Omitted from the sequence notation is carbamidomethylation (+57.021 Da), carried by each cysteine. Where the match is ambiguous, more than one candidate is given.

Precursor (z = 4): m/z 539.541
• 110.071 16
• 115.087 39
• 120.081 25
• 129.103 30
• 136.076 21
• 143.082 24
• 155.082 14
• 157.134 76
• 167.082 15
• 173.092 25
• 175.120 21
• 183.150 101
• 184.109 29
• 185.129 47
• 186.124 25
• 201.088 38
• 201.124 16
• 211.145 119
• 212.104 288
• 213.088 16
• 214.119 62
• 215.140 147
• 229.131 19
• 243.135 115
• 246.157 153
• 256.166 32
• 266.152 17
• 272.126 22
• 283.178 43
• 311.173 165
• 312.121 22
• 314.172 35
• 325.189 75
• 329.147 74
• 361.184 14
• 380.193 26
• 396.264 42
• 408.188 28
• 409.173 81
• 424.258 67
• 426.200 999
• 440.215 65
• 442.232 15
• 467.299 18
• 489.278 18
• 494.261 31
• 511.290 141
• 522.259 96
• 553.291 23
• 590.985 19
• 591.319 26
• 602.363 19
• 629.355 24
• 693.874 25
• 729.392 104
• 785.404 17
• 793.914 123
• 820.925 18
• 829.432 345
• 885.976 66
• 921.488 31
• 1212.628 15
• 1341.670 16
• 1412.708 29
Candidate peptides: {"LEAAIAEAEERGELALKDAR": "firm, 99%"}
Mods: none
Formula: C91H155N27O33
Share of listed intensity explained: 31%
Backbone bonds with an ion: 13 of 19
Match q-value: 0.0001
Species: Homo sapiens
Precursor neutral mass: 2154.135 Da
Residues the ladder does not order: L1-E2, E10-A15
Assignments:
y1+ 175.120
y2+ 246.157
y3+ 361.184
y4+ 489.278
y5+ 602.363
y11++ 629.355
y12++ 693.874
y13++ 729.392
y14++ 793.914
y15++ 829.432
y15+++ 553.291
y16++ 885.976
y16+++ 590.985
y17++ 921.488
b2+ 243.135
b3+ 314.172
y2-NH3+ 229.131
y14-NH3++ 785.404
y15-NH3++ 820.925
a2+ 215.140
AAI internal 256.166
EAA internal 272.126
y16+++ iso1 591.319

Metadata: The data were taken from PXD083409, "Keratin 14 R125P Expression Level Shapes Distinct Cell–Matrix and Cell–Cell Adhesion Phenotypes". Sample origin: Homo sapiens. Recorded for this sample: material: integrin adhesion complexes from keratinocytes; time: 72 h culture; extract: DTBP-crosslinked integrin adhesion complex isolation, in-gel trypsin digestion. Enzyme: trypsin. Data acquired on Q Exactive HF.